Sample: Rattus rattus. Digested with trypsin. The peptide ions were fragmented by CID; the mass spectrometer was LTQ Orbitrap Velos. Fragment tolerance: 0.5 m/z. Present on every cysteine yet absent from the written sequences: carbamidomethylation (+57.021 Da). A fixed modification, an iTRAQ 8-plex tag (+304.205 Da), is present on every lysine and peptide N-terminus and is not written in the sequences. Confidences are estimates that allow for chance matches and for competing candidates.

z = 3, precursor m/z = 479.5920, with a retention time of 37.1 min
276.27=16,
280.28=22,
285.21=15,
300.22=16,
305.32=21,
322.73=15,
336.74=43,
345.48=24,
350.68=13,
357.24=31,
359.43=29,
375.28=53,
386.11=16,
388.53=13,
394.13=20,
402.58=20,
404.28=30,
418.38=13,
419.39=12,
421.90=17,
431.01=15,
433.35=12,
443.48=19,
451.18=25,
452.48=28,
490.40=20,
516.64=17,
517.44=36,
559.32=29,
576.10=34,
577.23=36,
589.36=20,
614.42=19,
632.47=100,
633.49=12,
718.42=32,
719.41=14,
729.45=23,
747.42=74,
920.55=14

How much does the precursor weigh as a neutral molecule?
M = (m/z − 1.00728) × 3 = 1435.754 Da.

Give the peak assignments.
[(276.27, "y2"), (404.28, "y3"), (747.42, "y6"), (431.01, "y7++"), (490.40, "b2"), (920.55, "b6"), (614.42, "y5-H2O"), (729.45, "y6-H2O"), (559.32, "b3-H2O"), (517.44, "y4 or b7++")]

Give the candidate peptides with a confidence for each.
GQSLDDLQTR, almost certain, 98%

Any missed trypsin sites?
No site was missed.

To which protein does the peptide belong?
Golgin A3 (Golga3, D3ZLD5, Rattus norvegicus), residues 733 to 742.

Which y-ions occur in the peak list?
y2, y3, y6 and y7.

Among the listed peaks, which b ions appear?
b2 and b6.